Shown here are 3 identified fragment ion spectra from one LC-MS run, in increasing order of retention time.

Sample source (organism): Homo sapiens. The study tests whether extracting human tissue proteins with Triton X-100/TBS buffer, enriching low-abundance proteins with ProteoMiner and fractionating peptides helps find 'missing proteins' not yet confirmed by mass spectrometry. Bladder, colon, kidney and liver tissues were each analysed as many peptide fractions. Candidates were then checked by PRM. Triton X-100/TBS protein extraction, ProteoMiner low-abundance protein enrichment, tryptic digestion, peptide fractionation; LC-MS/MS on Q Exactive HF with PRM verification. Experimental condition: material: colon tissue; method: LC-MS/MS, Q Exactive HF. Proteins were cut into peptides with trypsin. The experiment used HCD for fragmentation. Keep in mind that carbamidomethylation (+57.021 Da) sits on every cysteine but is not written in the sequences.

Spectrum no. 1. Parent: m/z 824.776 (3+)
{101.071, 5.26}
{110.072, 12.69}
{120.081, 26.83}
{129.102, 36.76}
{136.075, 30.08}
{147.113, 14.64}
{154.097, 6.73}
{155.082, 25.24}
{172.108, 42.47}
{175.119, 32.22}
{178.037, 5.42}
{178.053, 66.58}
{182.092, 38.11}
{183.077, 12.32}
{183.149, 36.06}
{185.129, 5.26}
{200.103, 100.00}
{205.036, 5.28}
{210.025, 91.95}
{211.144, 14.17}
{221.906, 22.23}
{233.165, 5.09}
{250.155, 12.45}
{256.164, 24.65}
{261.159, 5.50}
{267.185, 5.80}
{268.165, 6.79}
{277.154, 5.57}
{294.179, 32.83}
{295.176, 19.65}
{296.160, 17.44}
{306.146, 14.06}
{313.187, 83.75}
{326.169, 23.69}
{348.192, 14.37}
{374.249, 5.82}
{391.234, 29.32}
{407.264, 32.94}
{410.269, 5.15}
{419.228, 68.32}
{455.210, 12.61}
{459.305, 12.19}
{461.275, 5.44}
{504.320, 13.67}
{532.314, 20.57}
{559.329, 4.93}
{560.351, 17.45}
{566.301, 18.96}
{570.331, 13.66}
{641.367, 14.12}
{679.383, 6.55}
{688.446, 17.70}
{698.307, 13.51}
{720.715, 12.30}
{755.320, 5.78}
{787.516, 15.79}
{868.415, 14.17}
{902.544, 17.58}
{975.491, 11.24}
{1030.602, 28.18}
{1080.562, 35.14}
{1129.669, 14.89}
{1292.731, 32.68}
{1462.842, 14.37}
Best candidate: QAIPLDENEGIYVQDVKTGKVR, 0.99
Matched intensity: 50%; Organism: Homo sapiens
Fragment assignments: 101.071 -> a1; 136.075 -> immonium Y; 172.108 -> a2; 175.119 -> y1; 182.092 -> b2-H2O; 183.077 -> b2-NH3; 183.149 -> internal IP-CO; 185.129 -> internal AI; 200.103 -> b2; 211.144 -> internal IP; 277.154 -> internal IY; 295.176 -> b3-H2O; 296.160 -> b3-NH3; 313.187 -> b3; 326.169 -> internal PLD; 455.210 -> internal PLDE; 459.305 -> y4; 560.351 -> y5; 688.446 -> y6; 720.715 -> y19+++; 787.516 -> y7; 902.544 -> y8; 975.491 -> y17++; 1030.602 -> y9; 1080.562 -> y19++; 1129.669 -> y10; 1292.731 -> y11; 1462.842 -> y13

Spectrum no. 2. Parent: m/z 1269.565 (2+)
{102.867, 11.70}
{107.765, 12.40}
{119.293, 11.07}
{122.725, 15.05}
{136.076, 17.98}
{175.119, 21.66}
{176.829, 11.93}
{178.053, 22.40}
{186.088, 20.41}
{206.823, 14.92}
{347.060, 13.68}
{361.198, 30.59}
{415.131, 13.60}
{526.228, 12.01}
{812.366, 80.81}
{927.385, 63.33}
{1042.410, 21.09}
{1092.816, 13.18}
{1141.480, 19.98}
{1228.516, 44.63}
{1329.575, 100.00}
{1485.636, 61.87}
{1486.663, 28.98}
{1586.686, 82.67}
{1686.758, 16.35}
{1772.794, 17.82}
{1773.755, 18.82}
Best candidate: YGSGSGQQSVTGVTSVDDSNSYWR isolated at M+1, 0.90
Matched intensity: 73%; Organism: Homo sapiens
Fragment assignments: 136.076 -> immonium Y; 175.119 -> y1; 186.088 -> internal GQ; 361.198 -> y2; 812.366 -> y6; 927.385 -> y7; 1042.410 -> y8; 1141.480 -> y9; 1228.516 -> y10; 1329.575 -> y11; 1485.636 -> y13; 1586.686 -> y14; 1772.794 -> y16

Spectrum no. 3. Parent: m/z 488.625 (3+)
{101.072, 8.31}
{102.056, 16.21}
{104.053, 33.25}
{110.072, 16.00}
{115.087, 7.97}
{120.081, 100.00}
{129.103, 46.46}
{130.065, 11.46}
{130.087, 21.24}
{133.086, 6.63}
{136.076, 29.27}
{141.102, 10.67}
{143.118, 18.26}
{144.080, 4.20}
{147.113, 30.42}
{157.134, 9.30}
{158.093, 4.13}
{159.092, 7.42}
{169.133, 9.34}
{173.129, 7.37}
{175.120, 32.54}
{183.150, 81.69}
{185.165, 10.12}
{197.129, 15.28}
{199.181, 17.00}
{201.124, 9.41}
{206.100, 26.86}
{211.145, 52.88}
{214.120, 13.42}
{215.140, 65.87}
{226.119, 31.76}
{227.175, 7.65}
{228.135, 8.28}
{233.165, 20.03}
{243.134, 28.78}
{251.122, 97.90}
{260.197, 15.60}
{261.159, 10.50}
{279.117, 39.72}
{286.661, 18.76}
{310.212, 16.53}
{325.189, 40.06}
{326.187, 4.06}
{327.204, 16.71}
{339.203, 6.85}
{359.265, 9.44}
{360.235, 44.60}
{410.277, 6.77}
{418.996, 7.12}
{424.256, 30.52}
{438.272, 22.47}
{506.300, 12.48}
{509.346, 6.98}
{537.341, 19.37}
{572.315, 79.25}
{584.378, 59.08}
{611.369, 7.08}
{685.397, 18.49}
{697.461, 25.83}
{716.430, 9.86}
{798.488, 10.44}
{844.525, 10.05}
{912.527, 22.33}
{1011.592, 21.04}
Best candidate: LEPIVNLLPDKGR, 0.99
Matched intensity: 32%; Organism: Homo sapiens
Fragment assignments: 102.056 -> immonium E; 158.093 -> y1-NH3; 175.120 -> y1; 215.140 -> a2; 243.134 -> b2; 286.661 -> y5++; 310.212 -> internal PIV; 327.204 -> internal IVN; 360.235 -> y3; 424.256 -> internal PIVN; 438.272 -> internal NLLP; 506.300 -> y9++; 537.341 -> internal PIVNL; 572.315 -> y5; 611.369 -> y11++; 685.397 -> y6; 798.488 -> y7; 912.527 -> y8; 1011.592 -> y9